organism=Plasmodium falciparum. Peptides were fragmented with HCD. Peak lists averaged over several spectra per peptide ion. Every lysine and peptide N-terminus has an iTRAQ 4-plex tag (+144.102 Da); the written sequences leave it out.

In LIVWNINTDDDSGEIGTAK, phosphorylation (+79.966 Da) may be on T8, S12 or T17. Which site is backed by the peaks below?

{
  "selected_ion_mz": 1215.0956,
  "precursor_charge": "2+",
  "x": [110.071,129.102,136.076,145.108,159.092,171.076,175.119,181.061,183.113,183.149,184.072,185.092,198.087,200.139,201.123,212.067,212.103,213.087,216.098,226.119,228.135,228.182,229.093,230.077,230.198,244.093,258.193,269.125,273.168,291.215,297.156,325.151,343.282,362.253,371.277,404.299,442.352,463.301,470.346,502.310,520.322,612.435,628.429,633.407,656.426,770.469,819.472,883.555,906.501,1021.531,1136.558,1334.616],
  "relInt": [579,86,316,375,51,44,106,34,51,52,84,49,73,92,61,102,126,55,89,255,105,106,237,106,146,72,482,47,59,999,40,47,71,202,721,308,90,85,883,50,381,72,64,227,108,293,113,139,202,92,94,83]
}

Ion(s) y8 at 906.501, y9 at 1021.531 and y10 at 1136.558: match for T8, no match for S12. ion(s): y4 at 520.322, y5 at 633.407 and y8 at 906.501 | fits: T8 | does not fit: T17. T8 is the modified position, so the peptide reads LIVWNINT[Phospho]DDDSGEIGTAK.

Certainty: firm
Labelled peaks: y1 +K = 291.215, y2 +A = 362.253, y3 +T = 463.301, y4 +G = 520.322, y5 +I = 633.407, y7 +GE = 819.472, y8 +S = 906.501, y9 +D = 1021.531, y10 +D = 1136.558, b1 +L = 258.193, b2 +I = 371.277, b3 +V = 470.346, b4 +W = 656.426, b5 +N = 770.469, b6 +I = 883.555, y4-H2O = 502.310, y12-H3PO4 = 1334.616, a1 = 230.198, a2 = 343.282, a3 = 442.352, a4 = 628.429, internal NI-CO = 200.139, internal NI = 228.135, immonium W = 159.092, whole tag = 145.108